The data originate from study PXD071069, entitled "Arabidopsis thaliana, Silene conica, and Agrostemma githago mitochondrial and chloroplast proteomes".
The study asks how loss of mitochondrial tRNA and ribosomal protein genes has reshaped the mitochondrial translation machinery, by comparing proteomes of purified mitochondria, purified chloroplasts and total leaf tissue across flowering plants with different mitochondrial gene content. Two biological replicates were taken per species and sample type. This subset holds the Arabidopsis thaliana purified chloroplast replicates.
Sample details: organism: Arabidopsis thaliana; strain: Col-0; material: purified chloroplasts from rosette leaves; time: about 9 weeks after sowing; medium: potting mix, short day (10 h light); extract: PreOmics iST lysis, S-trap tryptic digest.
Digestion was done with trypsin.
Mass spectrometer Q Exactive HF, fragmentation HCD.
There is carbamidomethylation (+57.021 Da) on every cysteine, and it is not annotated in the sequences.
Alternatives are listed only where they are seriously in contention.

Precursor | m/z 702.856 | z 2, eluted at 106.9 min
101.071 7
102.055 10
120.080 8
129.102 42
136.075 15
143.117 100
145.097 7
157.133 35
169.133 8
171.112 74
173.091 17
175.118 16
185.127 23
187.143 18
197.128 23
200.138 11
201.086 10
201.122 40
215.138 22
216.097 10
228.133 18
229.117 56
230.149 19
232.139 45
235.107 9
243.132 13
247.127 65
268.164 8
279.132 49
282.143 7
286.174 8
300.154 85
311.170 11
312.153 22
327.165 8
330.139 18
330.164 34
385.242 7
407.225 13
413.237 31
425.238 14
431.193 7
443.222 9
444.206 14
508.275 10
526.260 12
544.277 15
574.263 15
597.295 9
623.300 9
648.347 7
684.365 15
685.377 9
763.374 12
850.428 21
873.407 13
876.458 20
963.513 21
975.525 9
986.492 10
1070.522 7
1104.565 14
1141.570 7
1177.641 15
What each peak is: 101.071 is Q immonium, 102.055 is E immonium, 143.117 is a2, 171.112 is b2, 229.117 is y2-H2O, 247.127 is y2, 268.164 is internal LTA-H2O, 282.143 is b3-H2O, 286.174 is internal LTA, 300.154 is b3, 330.139 is internal SQN, 385.242 is a4, 413.237 is b4, 443.222 is internal SQNL, 544.277 is b5, 873.407 is b8, 986.492 is b9, 1070.522 is b10-NH3
Interpretation: AVEIMSQNLTALD
Certainty: near certain, 98%
Also possible: none in contention
PTMs: none | Monoisotopic mass: 1403.6966 Da | Precursor neutral mass: 1403.697 Da | Residues the ladder does not order: A1-V2, S6-N8, T10-A11, L12-D13